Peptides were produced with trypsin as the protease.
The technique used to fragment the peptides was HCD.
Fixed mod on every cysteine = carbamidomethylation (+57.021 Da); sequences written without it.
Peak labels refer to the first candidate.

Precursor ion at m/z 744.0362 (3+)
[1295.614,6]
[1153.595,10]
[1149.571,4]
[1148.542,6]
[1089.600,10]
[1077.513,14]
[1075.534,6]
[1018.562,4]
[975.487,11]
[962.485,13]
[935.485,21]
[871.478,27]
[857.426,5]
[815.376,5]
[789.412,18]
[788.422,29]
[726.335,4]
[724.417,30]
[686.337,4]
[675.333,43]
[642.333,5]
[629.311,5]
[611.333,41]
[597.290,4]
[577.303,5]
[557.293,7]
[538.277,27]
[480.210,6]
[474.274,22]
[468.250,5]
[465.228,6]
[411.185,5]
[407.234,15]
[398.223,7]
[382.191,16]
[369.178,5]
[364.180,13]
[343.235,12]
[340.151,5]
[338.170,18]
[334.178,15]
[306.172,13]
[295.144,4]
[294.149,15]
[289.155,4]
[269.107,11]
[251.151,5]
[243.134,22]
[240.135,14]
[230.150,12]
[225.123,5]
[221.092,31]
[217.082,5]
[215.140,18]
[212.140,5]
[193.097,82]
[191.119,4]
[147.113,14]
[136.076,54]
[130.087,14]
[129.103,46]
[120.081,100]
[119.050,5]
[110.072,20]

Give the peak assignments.
147.113 (y1+), 294.149 (y2+), 407.234 (y3+), 538.277 (y4+), 675.333 (y5+), 338.170 (y5++), 788.422 (y6+), 935.485 (y7+), 468.250 (y7++), 1153.595 (y9+), 577.303 (y9++), 221.092 (b2+), 334.178 (b3+), 962.485 (b8+), 1077.513 (b9+), 1148.542 (b10+), 1295.614 (b11+), 129.103 (y1-H2O+), 130.087 (y1-NH3+), 230.150 (y2-CH4SO+), 343.235 (y3-CH4SO+), 474.274 (y4-CH4SO+), 611.333 (y5-CH4SO+), 306.172 (y5-CH4SO++), 724.417 (y6-CH4SO+), 1018.562 (y8-CH4SO+), 1089.600 (y9-CH4SO+), 193.097 (a2+), 215.140 (IE-CO internal), 225.123 (IE-H2O internal), 243.134 (IE internal), 251.151 (LH internal), 269.107 (HM internal), 295.144 (FF internal), 382.191 (LHM internal), 398.223 (FLH internal), 110.072 (imm. H), 120.081 (imm. F), 136.076 (imm. Y)

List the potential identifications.
* GYIEEKELDAFFLHMLM(ox)K: firm

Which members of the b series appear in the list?
b2, b3, b8, b9, b10 and b11.

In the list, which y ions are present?
y1, y2, y3, y4, y5, y6, y7 and y9.

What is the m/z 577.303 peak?
mz=577.303; ion=y9++; description=the last 9 residues (AFFLHMLMK), charge 2+

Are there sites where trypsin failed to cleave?
1 missed, following K6.